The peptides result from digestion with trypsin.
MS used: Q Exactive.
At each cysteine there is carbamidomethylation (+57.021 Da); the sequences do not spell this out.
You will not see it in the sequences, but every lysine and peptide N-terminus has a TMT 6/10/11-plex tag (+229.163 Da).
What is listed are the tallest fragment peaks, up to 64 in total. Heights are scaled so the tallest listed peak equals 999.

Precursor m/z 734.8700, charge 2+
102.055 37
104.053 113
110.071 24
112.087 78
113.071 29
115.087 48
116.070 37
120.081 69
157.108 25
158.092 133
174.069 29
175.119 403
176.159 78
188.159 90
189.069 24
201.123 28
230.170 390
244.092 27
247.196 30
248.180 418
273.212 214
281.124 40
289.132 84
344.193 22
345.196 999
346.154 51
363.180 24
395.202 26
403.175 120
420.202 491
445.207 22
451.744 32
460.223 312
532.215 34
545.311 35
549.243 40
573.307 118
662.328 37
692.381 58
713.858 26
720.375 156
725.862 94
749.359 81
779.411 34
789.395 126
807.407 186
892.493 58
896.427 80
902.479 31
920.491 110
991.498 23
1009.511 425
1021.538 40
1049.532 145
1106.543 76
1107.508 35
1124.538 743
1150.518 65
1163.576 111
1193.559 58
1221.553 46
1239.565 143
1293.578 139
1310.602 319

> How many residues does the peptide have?
Length: 11 residues.

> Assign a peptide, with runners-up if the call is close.
1) N[Deamidated]DLFSLEGGMR (near certain, 99%)

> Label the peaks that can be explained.
imm(E)	102.055
imm(M)	104.053
imm(R-NH3)	112.087
imm(F)	120.081
y1-H2O+	157.108
y1-NH3+	158.092
y1+	175.119
int GM	189.069
int SL	201.123
whole tag	230.170
int EGG	244.092
y2-NH3+	289.132
b1+	345.196
y3-NH3+	346.154
y3+	363.180
y4-NH3+	403.175
y4+	420.202
b2+	460.223
y5-NH3+	532.215
a3+	545.311
y5+	549.243
b3+	573.307
y6+	662.328
a4+	692.381
b4+	720.375
precursor-H2O++	725.862
y7+	749.359
a5+	779.411
b5-H2O+	789.395
b5+	807.407
a6+	892.493
y8+	896.427
b6-H2O+	902.479
b6+	920.491
y9-H2O+	991.498
y9+	1009.511
a7+	1021.538
b7+	1049.532
y10-NH3+	1107.508
y10+	1124.538
b9+	1163.576

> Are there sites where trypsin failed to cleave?
Missed sites: 0.

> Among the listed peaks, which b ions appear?
b1, b2, b3, b4, b5, b6, b7 and b9.

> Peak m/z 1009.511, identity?
The peak at m/z 1009.511 is y9+: the last 9 residues (LFSLEGGMR), charge 1+.

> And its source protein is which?
Uncharacterized protein (NEMVEDRAFT_v1g207973, A7S7G4), residues 159 to 169.